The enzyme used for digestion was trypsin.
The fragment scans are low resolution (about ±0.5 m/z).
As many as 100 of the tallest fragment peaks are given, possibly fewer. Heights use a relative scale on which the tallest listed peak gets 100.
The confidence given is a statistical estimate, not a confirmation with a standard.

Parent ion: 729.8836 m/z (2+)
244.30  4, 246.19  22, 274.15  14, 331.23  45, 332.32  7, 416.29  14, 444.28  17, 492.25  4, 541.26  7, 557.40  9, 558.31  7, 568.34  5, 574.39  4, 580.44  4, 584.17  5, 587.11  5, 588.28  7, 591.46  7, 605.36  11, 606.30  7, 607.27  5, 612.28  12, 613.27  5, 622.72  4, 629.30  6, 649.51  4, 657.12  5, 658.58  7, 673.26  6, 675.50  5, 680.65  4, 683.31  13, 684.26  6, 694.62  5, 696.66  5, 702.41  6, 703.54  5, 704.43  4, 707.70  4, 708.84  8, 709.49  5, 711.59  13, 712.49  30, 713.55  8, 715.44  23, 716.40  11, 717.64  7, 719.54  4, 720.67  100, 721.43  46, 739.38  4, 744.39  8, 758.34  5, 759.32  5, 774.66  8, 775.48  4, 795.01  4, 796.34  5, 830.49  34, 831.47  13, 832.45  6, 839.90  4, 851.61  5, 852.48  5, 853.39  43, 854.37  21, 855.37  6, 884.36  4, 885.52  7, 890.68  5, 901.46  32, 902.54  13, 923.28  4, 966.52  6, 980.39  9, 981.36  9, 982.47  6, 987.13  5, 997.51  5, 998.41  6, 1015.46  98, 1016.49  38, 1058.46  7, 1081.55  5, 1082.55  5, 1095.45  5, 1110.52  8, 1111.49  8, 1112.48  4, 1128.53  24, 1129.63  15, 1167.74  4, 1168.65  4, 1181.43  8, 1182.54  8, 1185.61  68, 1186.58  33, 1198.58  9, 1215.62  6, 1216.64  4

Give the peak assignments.
m/z 244.30: y2 +PK
m/z 331.23: y3 +S
m/z 557.40: y5 +LL
m/z 715.44: y7 +GT
m/z 830.49: y8 +D
m/z 901.46: y9 +A
m/z 1185.61: y12 +GIN
m/z 274.15: b2 +C[Carbamidomethyl]I
m/z 558.31: b5 +GIN
m/z 629.30: b6 +A
m/z 744.39: b7 +D
m/z 1128.53: b11
m/z 1215.62: b12 +S
m/z 1167.74: y12-H2O
m/z 1168.65: y12-NH3
m/z 541.26: b5-NH3
m/z 612.28: b6-NH3
m/z 884.36: b9-H2O
m/z 1198.58: b12-NH3
m/z 246.19: a2
m/z 444.28: y4 or b4
m/z 1015.46: y10 or b10
m/z 720.67: parent-H2O 2+
m/z 613.27: b6-NH3 13C
m/z 716.40: y7 13C
m/z 831.47: y8 13C
m/z 902.54: y9 13C
m/z 1129.63: b11 13C
m/z 1186.58: y12 13C
m/z 1216.64: b12 13C

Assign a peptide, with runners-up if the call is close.
C[Carbamidomethyl]IGINADGTLLSPK
Reliability: 0.99

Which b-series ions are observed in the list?
b2, b5, b6, b7, b11 and b12.

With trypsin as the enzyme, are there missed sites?
Missed sites: 0.